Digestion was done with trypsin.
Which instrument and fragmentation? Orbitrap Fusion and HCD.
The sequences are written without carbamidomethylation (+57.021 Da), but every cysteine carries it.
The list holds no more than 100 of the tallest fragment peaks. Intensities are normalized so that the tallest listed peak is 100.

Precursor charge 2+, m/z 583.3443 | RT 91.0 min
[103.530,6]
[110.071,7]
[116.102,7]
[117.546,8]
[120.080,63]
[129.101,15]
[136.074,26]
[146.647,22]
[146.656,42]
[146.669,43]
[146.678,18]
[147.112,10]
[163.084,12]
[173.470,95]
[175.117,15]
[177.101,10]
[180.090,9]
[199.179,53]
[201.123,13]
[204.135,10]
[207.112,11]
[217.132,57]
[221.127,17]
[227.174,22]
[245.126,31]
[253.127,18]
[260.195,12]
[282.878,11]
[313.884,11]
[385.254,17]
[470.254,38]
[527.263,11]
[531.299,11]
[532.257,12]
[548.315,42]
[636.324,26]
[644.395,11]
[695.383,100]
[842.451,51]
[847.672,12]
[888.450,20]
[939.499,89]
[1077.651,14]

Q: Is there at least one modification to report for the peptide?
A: No, there is none to report.

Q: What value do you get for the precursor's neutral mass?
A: M = (m/z − 1.00728) × 2 = 1164.674 Da.

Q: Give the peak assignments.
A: 175.117 y(1) +R, 385.254 y(3) +PI, 548.315 y(4) +Y, 695.383 y(5) +F, 842.451 y(6) +F, 939.499 y(7) +P, 470.254 y(7)(2+), 227.174 b(2) +IL, 199.179 a(2), 217.132 int(PF-28), 245.126 int(PF), 120.080 imm(F), 136.074 imm(Y)

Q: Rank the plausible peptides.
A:
  ILPFFYPIR (confidence 0.99)